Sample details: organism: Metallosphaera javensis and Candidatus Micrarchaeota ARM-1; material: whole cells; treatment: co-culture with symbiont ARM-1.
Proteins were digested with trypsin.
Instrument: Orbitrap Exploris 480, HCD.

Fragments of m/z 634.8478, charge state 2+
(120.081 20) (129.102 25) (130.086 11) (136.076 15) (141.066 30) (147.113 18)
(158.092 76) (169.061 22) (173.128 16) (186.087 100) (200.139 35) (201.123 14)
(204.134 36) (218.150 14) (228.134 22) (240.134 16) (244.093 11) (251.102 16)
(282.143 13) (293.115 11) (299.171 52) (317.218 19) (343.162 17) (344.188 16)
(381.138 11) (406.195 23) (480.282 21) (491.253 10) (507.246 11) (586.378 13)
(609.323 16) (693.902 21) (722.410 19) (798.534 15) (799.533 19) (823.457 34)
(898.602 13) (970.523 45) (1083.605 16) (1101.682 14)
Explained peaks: y1 +K 147.113, y2 +G 204.134, y3 +I 317.218, y4 +Y 480.282, y5 +E 609.323, y6 +L 722.410, y7 +T 823.457, y8 +F 970.523, y9 +L 1083.605, b2 +NA 186.087, b3 +L 299.171, y1-18 129.102, y1-17 130.086, b2-17 169.061, b3-17 282.143, a2 158.092, internal EY 293.115, internal LEY 406.195, internal FTLE 491.253, internal TLEY 507.246, Imm-F 120.081, Imm-Y 136.076
Rank 1: NALFTLEYIGK
Estimated confidence: 0.99
Modified residues: none; Precursor mass error: -0.2 ppm; Bond coverage: 9 of 10; Neutral mass: 1267.681 Da; Stretches of unproven order: N1-A2